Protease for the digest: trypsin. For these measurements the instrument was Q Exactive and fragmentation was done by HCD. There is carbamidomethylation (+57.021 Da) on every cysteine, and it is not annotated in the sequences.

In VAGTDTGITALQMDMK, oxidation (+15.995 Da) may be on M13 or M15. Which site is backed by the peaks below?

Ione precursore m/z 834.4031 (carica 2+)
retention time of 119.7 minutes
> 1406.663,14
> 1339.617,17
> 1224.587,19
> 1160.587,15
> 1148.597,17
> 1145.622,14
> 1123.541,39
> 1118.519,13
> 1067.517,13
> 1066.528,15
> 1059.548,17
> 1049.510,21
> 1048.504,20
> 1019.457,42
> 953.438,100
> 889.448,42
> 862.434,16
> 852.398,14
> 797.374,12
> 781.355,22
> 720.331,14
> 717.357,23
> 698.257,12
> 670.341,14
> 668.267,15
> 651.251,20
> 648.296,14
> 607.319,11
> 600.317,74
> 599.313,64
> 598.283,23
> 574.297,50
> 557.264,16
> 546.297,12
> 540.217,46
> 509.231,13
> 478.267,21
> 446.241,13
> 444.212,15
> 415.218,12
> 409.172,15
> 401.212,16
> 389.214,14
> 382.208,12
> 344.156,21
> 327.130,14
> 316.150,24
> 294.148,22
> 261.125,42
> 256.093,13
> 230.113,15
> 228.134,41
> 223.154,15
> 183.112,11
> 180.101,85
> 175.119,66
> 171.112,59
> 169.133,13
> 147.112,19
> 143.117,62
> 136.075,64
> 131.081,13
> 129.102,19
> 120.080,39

The site is M15: VAGTDTGITALQMDM(ox)K. It is M15, and not M13, that fits y2 at 294.148 and y3 at 409.172.

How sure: 0.99
Marked peaks:
  129.102 y1-H2O
  143.117 a2
  147.112 y1
  171.112 b2
  228.134 b3
  230.113 int(AGT)
  294.148 y2
  409.172 y3
  444.212 b5
  540.217 y4
  651.251 y5-NH3
  668.267 y5
  717.357 y6-CH4SO
  781.355 y6
  852.398 y7
  953.438 y8
  1048.504 y9-H2O
  1049.510 y9-NH3
  1059.548 y10-CH4SO
  1066.528 y9
  1123.541 y10
  1160.587 y11-CH4SO
  1224.587 y11
  1339.617 y12